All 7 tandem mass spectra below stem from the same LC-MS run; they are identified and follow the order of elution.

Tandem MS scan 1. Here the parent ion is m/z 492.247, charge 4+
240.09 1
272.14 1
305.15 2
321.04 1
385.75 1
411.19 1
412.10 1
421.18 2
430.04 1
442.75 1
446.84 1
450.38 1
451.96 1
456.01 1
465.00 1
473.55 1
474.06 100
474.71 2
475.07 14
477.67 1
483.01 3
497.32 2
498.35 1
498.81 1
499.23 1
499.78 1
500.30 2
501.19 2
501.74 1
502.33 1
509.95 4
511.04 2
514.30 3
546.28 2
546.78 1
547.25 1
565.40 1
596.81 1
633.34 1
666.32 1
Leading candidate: VQKDESSTGSLAM[+15.9949]STRPR (prob. 90%)
Formula: C78H136N26O31S; Protein's organism: Homo sapiens
Matched peaks: 474.06 = y(8)++

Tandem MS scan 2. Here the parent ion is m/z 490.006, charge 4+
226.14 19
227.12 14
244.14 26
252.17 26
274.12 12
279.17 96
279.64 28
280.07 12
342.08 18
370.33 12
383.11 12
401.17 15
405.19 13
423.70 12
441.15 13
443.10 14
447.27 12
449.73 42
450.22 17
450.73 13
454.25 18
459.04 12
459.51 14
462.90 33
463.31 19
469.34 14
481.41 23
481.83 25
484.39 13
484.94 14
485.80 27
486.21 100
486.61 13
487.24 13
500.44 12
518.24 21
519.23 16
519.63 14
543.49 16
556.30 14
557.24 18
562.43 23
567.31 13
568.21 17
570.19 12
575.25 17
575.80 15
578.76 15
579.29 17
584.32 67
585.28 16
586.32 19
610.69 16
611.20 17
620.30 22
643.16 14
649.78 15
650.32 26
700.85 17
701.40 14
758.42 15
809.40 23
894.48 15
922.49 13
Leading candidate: LARQDPQLHPEDPERR (prob. 99%)
Formula: C82H133N29O27; Protein's organism: Homo sapiens
Matched peaks: 279.17 = y(4)++, 584.32 = b(5)+, 449.73 = y(7)++, 809.40 = b(7)+, 518.24 = y(8)++, 557.24 = y(4)+, 700.85 = b(12)++, 585.28 = b(5)+ isotope, 578.76 = b(10)++, 469.34 = b(4)+, 922.49 = b(8)+ or y(15)++, 567.31 = b(5)-NH3+

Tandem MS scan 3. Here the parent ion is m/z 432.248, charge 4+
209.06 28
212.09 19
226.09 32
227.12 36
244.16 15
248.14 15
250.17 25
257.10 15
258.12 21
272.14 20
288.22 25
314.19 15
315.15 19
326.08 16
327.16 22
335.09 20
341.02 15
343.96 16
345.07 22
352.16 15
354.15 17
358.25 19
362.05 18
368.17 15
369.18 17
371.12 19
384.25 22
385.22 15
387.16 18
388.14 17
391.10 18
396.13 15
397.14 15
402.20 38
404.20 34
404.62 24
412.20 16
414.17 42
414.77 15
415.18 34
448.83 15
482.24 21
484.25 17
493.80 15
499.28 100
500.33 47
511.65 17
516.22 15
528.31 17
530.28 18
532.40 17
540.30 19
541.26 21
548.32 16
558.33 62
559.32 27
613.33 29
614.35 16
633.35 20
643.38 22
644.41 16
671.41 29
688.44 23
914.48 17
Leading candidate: SRISNLKDAKNPNLR (prob. 99%)
Formula: C72H128N26O23; Protein's organism: Homo sapiens
Matched peaks: 499.28 = y(4)+, 558.33 = b(5)+, 402.20 = y(3)+, 227.12 = b(2)-NH3+, 226.09 = b(2)-H2O+, 613.33 = y(5)+, 671.41 = b(6)+, 559.32 = b(5)+ isotope, 288.22 = y(2)+, 643.38 = a(6)+, 384.25 = y(3)-H2O+, 482.24 = y(4)-NH3+, 540.30 = b(5)-H2O+, 530.28 = a(5)+, 528.31 = y(9)++, 914.48 = b(8)+, 244.16 = b(2)+

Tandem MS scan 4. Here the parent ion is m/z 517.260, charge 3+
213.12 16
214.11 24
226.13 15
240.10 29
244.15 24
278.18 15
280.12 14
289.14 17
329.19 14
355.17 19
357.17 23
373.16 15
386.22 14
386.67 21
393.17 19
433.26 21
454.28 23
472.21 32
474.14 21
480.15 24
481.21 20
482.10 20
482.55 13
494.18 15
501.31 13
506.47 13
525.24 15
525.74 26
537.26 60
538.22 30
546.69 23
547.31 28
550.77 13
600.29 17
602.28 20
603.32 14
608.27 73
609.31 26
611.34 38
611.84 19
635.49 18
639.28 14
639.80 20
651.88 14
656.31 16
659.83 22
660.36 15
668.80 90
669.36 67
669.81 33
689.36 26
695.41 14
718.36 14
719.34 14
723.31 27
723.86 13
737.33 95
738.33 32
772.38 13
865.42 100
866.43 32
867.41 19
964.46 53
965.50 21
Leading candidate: NVDEKVKEAGSSMR (prob. 99%)
Formula: C62H108N20O24S; Protein's organism: Homo sapiens
Matched peaks: 865.42 = y(8)+, 737.33 = y(7)+, 668.80 = y(12)++, 608.27 = y(6)+, 537.26 = y(5)+, 964.46 = y(9)+, 611.34 = y(11)++, 866.43 = y(8)+ isotope, 472.21 = b(8)++, 738.33 = y(7)+ isotope, 609.31 = y(6)+ isotope, 480.15 = y(4)+, 214.11 = b(2)+, 546.69 = y(10)++, 433.26 = y(8)++, 965.50 = y(9)+ isotope, 393.17 = y(3)+, 289.14 = y(2)-NH3+ or y(8)+++, 329.19 = b(3)+, 718.36 = y(13)++

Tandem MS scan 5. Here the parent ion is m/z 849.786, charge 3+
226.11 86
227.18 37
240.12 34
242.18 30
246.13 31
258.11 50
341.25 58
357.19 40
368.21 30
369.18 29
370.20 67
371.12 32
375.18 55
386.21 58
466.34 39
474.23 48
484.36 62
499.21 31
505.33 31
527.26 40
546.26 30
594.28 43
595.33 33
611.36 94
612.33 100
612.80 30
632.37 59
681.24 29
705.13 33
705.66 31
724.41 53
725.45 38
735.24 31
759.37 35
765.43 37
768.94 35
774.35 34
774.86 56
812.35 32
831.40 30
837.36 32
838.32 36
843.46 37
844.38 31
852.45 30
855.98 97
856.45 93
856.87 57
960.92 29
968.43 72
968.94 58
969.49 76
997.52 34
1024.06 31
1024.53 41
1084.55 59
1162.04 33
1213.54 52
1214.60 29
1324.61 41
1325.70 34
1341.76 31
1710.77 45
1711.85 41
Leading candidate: IIKEQPQPSGKQESGSEIHVEVK (prob. 99%)
Formula: C110H183N31O38; Protein's organism: Homo sapiens
Matched peaks: 612.33 = b(5)+, 855.98 = y(16)++, 611.36 = y(5)+, 969.49 = b(18)++, 968.43 = y(18)++, 484.36 = b(4)+, 1084.55 = y(10)+, 375.18 = y(3)+, 724.41 = y(6)+, 1213.54 = y(11)+, 474.23 = y(4)+, 1710.77 = y(16)+, 594.28 = b(5)-H2O+ or y(5)-NH3+, 1711.85 = y(16)+ isotope, 997.52 = y(9)+, 837.36 = b(7)+, 812.35 = y(22)+++, 246.13 = y(2)+, 1341.76 = y(12)+, 499.21 = y(9)++, 735.24 = y(13)++, 1214.60 = y(11)+ isotope, 960.92 = b(18)-NH3++

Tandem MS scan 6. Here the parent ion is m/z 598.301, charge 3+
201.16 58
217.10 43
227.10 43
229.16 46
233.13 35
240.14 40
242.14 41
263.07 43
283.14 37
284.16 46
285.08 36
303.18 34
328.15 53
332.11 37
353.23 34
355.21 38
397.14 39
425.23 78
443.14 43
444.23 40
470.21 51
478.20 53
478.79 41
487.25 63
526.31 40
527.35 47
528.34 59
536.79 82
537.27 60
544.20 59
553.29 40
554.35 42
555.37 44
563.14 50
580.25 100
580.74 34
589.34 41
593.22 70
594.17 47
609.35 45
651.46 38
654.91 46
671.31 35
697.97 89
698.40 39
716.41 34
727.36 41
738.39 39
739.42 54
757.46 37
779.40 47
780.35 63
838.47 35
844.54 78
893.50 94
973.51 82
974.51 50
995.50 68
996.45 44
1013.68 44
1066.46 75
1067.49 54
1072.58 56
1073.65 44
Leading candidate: ESEDFIVEQYKHLR (prob. 99%)
Formula: C80H121N21O26; Protein's organism: Homo sapiens
Matched peaks: 536.79 = y(8)++, 973.51 = y(7)+, 425.23 = y(3)+, 844.54 = y(6)+, 593.22 = y(9)++, 487.25 = y(7)++, 1072.58 = y(8)+, 974.51 = y(7)+ isotope, 1073.65 = y(8)+ isotope, 217.10 = b(2)+, 553.29 = y(4)+, 716.41 = y(5)+

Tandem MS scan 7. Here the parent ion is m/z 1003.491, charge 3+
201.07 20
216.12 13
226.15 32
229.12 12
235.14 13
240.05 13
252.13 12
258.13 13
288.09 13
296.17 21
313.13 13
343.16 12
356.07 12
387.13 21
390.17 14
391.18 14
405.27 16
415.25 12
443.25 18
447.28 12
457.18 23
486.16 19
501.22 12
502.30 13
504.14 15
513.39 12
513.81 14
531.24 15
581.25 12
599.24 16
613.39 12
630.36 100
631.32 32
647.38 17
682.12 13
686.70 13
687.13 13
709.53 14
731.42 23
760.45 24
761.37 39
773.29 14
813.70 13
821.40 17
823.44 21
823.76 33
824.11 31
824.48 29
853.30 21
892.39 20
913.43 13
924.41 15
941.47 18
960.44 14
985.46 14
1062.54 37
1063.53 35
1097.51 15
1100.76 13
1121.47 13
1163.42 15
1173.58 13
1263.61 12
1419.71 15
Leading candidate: VTLFSDSKPLGSEDIDNQGLMMPKEEK (prob. 90%)
Formula: C129H210N32O46S2; Protein's organism: Homo sapiens
Matched peaks: 630.36 = y(5)+, 761.37 = y(6)+, 1062.54 = y(9)+, 631.32 = y(5)+ isotope, 824.11 = y(14)++, 296.17 = b(3)-H2O+, 387.13 = y(3)-H2O+, 892.39 = y(7)+, 201.07 = b(2)+, 443.25 = b(4)-H2O+, 821.40 = y(22)+++, 405.27 = y(3)+, 1419.71 = y(12)+, 1173.58 = y(21)++ or y(10)-NH3+, 258.13 = y(2)-H2O+

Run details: The sample is from Homo sapiens. Proximity labeling with split TurboID in HEK293A cells co-transfected with NTD-RRP1B and CTD-PP1g, labeled with biotin for 4 h, to identify proteins near the RRP1B–PP1γ complex. Biotinylated proteins were affinity-purified and either digested on-bead or separated by SDS-PAGE. Streptavidin-agarose affinity purification of biotinylated proteins from one 15 cm dish; on-bead tryptic digestion; LC-MS/MS on LTQ Orbitrap with 45 or 60 min gradients; MaxQuant analysis. Conditions of this sample: strain: HEK293A; material: cells; genotype: co-transfected NTD-RRP1B and CTD-PP1g split TurboID; treatment: biotin labeling; time: 4 h biotin labeling; extract: streptavidin affinity purification, on-bead digestion. Proteolysis was carried out with trypsin. MS/MS on LTQ Orbitrap, fragmentation by HCD. The fragment scans are low resolution (about ±0.5 m/z).